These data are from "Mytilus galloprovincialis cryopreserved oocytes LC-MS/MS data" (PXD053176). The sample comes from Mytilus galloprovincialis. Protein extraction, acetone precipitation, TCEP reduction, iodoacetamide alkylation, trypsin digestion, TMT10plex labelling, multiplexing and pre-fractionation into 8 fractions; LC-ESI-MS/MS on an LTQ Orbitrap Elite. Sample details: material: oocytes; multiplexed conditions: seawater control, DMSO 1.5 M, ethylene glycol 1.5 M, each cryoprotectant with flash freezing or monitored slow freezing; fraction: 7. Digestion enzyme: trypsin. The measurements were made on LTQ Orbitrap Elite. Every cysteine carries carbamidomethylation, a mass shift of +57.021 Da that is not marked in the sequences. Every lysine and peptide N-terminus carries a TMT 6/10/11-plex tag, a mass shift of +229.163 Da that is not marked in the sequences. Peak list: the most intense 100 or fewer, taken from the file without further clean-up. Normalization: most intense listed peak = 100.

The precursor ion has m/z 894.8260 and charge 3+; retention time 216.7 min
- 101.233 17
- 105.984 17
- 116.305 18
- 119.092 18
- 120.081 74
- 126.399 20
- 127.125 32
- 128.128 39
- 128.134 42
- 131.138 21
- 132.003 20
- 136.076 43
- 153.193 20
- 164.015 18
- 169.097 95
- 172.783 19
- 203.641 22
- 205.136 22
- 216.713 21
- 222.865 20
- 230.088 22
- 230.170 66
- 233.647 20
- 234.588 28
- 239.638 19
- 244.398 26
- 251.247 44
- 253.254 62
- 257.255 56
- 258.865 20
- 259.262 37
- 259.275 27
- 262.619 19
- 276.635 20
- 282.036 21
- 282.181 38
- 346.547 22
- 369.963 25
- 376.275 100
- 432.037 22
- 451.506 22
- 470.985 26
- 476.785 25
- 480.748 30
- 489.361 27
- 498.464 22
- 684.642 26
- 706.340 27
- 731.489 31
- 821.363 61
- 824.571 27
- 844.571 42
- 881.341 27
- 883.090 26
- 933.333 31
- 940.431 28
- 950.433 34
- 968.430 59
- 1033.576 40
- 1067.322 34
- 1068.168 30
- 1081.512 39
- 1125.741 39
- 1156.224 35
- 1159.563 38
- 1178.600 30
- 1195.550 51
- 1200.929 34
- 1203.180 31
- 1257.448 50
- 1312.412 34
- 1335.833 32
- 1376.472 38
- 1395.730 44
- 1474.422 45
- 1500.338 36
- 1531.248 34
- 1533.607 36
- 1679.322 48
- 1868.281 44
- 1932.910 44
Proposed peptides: {"DQCTSFINQYAPAILELLK": "99%"}
PTMs: only the fixed ones | Calculated mass: 2681.4504 Da | Precursor mass error: +2.1 ppm | Share of listed intensity explained: 31% | Bonds covered: 9 of 18 | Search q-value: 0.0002 | From protein: Saposin (MGAL_10B011361, A0A8B6D0W8) | Species: Mytilus galloprovincialis | Observed mass: 2681.456 Da | Stretches of unproven order: D1-S5, Q9-A11, P12-I14, E16-L17
Explained peaks: 376.275 y1, 120.081 imm(F), 230.170 whole tag, 821.363 b5, 968.430 b6, 1195.550 b8, 136.076 imm(Y), 844.571 y5, 128.134 reporter, 1081.512 b7, 128.128 reporter, 1125.741 y8, 282.181 int. PAI, 950.433 b6-H2O, 127.125 reporter, 731.489 y4, 940.431 a6, 489.361 y2, 131.138 reporter